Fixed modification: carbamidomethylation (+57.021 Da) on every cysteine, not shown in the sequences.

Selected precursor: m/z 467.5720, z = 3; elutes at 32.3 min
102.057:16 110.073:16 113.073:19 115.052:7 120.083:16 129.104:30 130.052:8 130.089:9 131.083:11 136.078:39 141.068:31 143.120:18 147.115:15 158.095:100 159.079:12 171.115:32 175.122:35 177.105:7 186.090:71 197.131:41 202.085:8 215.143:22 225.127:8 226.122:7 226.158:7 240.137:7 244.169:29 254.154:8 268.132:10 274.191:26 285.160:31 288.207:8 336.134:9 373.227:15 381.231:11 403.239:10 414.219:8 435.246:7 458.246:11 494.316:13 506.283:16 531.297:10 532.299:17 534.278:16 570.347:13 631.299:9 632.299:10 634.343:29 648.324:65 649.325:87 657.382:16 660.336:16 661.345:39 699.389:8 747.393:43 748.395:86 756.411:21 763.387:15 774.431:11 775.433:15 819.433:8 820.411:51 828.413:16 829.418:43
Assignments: y1 = 147.115, y2 = 244.169, y3 = 381.231, y4 = 494.316, y5 = 657.382, y1-H2O = 129.104, y1-NH3 = 130.089, y2-H2O = 226.158, b2-H2O = 225.127, a1 = 102.057, a2 = 215.143, imm(H) = 110.073, imm(Y) = 136.078
Interpretation: ELSNDNAYIHPK - probable, 90%
Modified residues: none; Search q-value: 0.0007; Neutral mass: 1399.694 Da; Order not shown by the fragments: E1-A7
Probable co-eluting peptide: NAVNMEVR/2 at m/z 466.74, with y1 = 175.122, b2 = 186.090, y2 = 274.191, b3 = 285.160, y3 = 403.239, y4 = 534.278, y5 = 648.324, y6 = 747.393

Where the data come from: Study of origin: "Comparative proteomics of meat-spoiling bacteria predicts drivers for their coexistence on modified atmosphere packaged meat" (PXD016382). Conditions of this sample: material: bacterial cells; medium: meat simulation medium; time: exponential growth phase. Protease for the digest: trypsin. Fragmentation by HCD; spectra measured on Q Exactive HF-X.